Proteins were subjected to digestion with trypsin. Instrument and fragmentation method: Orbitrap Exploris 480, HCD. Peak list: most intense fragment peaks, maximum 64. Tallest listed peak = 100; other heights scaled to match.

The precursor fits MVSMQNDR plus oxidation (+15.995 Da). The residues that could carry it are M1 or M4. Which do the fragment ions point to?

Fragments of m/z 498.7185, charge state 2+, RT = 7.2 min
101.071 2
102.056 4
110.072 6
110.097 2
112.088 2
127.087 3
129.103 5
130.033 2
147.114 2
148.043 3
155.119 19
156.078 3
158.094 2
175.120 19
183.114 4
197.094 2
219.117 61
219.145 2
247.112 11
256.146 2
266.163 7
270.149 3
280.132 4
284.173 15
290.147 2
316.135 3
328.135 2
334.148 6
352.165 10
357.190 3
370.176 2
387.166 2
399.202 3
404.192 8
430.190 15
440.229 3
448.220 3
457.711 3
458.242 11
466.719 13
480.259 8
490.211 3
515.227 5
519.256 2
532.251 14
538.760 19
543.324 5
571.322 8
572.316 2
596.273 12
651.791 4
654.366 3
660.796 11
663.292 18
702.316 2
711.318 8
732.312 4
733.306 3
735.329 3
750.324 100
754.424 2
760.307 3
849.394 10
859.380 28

Looking at b2 at 247.112, y5 at 663.292 and y6 at 750.324, the match is with M1, not with M4. The location is M1: M[Oxidation]VSMQNDR.

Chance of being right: 0.99
Fragment ions: 101.071 imm. Q; 112.088 imm. R-NH3; 158.094 y1-NH3; 175.120 y1; 183.114 b2-CH4SO; 219.117 a2; 247.112 b2; 270.149 b3-CH4SO; 290.147 y2; 316.135 b3-H2O; 334.148 b3; 387.166 y3-NH3; 404.192 y3; 466.719 precursor-CH4SO 2+; 490.211 precursor-NH3 2+; 515.227 y4-NH3; 532.251 y4; 663.292 y5; 732.312 y6-H2O; 750.324 y6; 849.394 y7
Likely interfering peptide: RAETLTEDGQRSEASGER, charge 4, m/z 498.74; its peaks: 357.190 b3; 448.220 y4; 458.242 b4; 519.256 y5; 571.322 b5; 735.329 y7